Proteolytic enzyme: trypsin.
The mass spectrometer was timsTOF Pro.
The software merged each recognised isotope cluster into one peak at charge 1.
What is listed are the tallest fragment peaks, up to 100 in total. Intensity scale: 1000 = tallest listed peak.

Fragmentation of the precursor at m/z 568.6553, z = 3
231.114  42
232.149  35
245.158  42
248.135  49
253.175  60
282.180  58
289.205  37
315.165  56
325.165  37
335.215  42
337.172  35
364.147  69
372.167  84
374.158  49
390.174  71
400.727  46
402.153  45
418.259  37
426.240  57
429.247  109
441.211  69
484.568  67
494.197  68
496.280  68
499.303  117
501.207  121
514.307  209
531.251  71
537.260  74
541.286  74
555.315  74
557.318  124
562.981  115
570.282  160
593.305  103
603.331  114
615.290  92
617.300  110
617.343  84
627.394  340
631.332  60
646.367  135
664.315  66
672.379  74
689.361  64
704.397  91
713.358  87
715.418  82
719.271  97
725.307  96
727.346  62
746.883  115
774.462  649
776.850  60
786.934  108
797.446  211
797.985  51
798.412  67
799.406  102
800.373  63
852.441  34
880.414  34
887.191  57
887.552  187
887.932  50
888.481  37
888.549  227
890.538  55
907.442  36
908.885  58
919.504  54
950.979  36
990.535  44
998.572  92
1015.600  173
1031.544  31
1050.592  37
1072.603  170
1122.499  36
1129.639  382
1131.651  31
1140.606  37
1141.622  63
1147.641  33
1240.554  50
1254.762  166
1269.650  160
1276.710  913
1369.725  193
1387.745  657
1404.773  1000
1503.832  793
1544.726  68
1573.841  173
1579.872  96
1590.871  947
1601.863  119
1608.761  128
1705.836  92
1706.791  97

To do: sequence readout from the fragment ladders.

Charge 3+ and m/z 568.6553 put the neutral mass of the precursor at 1702.944 Da.

y series, read from the C-terminus, beginning at water plus a proton (19.018):
y? 514.307: +495.289 = unidentified residues
y? 627.394: +113.087 = L/I
y? 774.462: +147.068 = F
y? 887.552: +113.090 = L/I
y? 1015.600: +128.048 = Q
y? 1129.639: +114.039 = N
y? 1276.710: +147.071 = F
y? 1404.773: +128.063 = Q
y? 1503.832: +99.059 = V
y? 1590.871: +87.039 = S
MH+ minus the last y ion: 113.08 = L/I

The steps fix LSVQFNQLFL[gap 495.289], where a mass stands for residues that they leave open. Leu and Ile weigh the same, so both are written L.

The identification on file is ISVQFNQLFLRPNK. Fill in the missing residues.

RPNK weighs 495.292, for the gap of 495.289.
The whole peptide comes to 1702.952 Da, against 1702.944 measured.

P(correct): 99%
Annotation:
1404.773,y(11)+
1590.871,y(13)+
1276.710,y(10)+
1503.832,y(12)+
1387.745,y(11)-NH3+
774.462,y(6)+
1129.639,y(9)+
627.394,y(5)+
514.307,y(4)+
887.552,y(7)+
1015.600,y(8)+
1573.841,y(13)-NH3+
562.981,p-NH3+++
786.934,y(13)-H2O++
799.406,b(7)-H2O+
998.572,y(8)-NH3+
390.174,int. QFN
689.361,b(6)+
282.180,b(3)-H2O+
315.165,int. SVQ